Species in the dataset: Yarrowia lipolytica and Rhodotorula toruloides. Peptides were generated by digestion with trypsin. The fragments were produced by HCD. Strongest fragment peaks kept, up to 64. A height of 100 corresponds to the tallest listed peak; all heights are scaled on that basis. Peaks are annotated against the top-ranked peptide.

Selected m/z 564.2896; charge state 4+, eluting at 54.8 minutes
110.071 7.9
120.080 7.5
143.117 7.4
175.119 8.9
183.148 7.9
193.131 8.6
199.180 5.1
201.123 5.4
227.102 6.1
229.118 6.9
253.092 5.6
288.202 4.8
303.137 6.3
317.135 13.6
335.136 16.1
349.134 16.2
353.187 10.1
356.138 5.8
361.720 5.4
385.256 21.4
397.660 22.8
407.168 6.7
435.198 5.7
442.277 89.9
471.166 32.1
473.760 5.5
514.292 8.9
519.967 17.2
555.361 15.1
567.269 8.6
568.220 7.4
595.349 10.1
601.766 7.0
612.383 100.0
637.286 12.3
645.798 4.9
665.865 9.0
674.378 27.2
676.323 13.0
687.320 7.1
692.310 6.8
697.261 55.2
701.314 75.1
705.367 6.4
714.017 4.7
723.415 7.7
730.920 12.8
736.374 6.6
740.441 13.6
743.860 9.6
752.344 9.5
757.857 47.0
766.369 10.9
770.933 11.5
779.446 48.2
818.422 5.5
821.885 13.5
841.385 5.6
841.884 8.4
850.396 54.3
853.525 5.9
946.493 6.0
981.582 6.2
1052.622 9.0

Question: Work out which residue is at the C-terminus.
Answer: Arginine (R)

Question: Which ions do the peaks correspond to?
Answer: 110.071 -> imm H; 175.119 -> y1; 193.131 -> y3 2+; 201.123 -> int LS; 227.102 -> int PE; 253.092 -> int HD; 288.202 -> y2; 349.134 -> b6 2+; 356.138 -> b3; 385.256 -> y3; 397.660 -> b7 2+; 407.168 -> b4-CH4SO; 442.277 -> y4; 471.166 -> b4; 519.967 -> y15 3+; 555.361 -> y5; 567.269 -> b16 3+; 568.220 -> b5; 595.349 -> y11 2+; 601.766 -> b11 2+; 612.383 -> y6; 637.286 -> b12 2+; 665.865 -> y13-NH3 2+; 674.378 -> y13 2+; 692.310 -> b13-H2O 2+; 697.261 -> b6; 701.314 -> b13 2+; 723.415 -> y7-NH3; 730.920 -> y14 2+; 740.441 -> y7; 757.857 -> b14 2+; 770.933 -> y15-NH3 2+; 779.446 -> y15 2+; 821.885 -> b15 2+; 841.385 -> b16-H2O 2+; 841.884 -> b16-NH3 2+; 850.396 -> b16 2+; 853.525 -> y8; 981.582 -> y9; 1052.622 -> y10

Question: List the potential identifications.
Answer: M(ox)AHDPEPLSAHAQLQGLGPLR
Confidence: near certain

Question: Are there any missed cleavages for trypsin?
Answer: No.